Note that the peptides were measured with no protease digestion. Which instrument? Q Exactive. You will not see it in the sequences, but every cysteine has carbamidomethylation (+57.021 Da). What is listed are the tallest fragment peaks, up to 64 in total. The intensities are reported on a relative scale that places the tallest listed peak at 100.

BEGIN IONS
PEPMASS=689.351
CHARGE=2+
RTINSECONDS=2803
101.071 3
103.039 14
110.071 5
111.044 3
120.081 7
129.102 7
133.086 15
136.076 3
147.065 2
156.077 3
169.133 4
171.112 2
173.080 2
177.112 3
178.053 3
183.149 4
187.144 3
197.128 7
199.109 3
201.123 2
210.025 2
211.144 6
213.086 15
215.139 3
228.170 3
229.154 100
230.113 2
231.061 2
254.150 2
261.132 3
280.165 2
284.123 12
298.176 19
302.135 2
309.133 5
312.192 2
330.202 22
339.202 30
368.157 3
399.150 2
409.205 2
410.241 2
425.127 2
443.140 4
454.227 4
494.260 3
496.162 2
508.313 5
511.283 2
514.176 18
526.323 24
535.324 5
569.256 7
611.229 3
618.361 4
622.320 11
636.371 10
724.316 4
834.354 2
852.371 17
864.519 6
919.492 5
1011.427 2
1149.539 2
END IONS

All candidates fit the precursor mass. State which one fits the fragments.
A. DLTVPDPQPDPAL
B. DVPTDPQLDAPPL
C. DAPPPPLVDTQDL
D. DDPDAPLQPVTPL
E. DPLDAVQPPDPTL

D, peptide DDPDAPLQPVTPL.

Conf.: secure, 99%
Explained peaks:
101.071: immonium Q
169.133: internal-PV-CO
171.112: internal-TP-CO
197.128: internal-PV
199.109: internal-TP
201.123: internal-VT
211.144: y2-H2O
213.086: internal-DP
229.154: y2
231.061: b2
280.165: internal-PVT-H2O
284.123: internal-PDA
298.176: internal-PVT
312.192: y3-H2O
330.202: y3
339.202: internal-PLQ
399.150: internal-DPDA
410.241: internal-APLQ
425.127: b4-H2O
443.140: b4
494.260: internal-PDAPL
496.162: b5-H2O
508.313: y5-H2O
514.176: b5
526.323: y5
535.324: internal-PLQPV
611.229: b6
622.320: internal-PDAPLQ
636.371: y6-H2O
724.316: b7
834.354: b8-H2O
852.371: b8
864.519: y8
1149.539: b11